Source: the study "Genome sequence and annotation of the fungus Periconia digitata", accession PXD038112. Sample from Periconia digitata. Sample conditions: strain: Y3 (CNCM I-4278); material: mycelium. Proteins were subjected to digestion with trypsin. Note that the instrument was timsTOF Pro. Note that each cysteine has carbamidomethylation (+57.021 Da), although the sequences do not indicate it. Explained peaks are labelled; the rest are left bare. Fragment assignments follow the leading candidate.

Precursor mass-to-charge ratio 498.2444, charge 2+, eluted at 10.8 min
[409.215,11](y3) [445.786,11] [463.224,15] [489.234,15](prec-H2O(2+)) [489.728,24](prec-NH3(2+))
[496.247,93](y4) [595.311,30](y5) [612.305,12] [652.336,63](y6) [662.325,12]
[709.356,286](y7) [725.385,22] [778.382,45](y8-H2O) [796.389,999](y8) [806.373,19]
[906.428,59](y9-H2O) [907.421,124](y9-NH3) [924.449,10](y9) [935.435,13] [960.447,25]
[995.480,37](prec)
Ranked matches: {"AQSGGVSFSR": "almost certain, 99%"}
Error: -9.0 ppm
Bond coverage: 7 of 9
From protein: Ribosomal eL28/Mak16 domain-containing protein (PDIGIT_LOCUS6540, A0A9W4XIS7)
Neutral mass: 994.474 Da
Order not shown by the fragments: F8-R10